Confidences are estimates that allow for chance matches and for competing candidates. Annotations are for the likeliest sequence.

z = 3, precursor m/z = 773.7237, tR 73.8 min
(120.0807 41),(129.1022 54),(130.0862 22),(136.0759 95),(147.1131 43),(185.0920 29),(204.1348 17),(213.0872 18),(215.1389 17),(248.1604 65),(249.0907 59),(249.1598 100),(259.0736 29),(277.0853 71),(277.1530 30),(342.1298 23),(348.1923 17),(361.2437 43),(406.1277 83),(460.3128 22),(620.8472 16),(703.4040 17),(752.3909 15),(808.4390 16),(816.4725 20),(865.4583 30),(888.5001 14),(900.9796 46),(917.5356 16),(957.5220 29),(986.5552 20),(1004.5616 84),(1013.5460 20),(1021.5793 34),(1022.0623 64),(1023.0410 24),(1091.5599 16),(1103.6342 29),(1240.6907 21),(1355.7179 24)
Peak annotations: imm(F) = 120.08, y1-H2O = 129.10, y1-NH3 = 130.09, y1 = 147.11, b2-CH4SO = 213.09, TL internal = 215.14, y2 = 248.16, a2 = 249.09, b2-H2O = 259.07, b2 = 277.09, b3-CH4SO = 342.13, y3 = 361.24, b3 = 406.13, y4 = 460.31, y11++ = 620.85, y6 = 703.40, precursor-CH4SO+++ = 752.39, y14++ = 808.44, y15++ = 865.46, y16++ = 900.98, y8 = 917.54, y17++ = 957.52, y9-H2O = 986.56, y9 = 1004.56, y10 = 1103.63, y11 = 1240.69, y12 = 1355.72
Peptide matches:
* M[Oxidation]EELANFLDHVSTLNEVLTK | 0.99
Theoretical neutral mass: 2318.1464 Da; Matched intensity: 67%; Neutral mass: 2318.149 Da; Residues whose order the peaks leave open: M1-E2, F7-L8, T13-L14, N15-E16

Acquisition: Experimental condition: organism: Metallosphaera javensis and Candidatus Micrarchaeota ARM-1; material: whole cells; treatment: co-culture with symbiont ARM-1. Enzyme: trypsin. MS/MS on Orbitrap Exploris 480, fragmentation by HCD.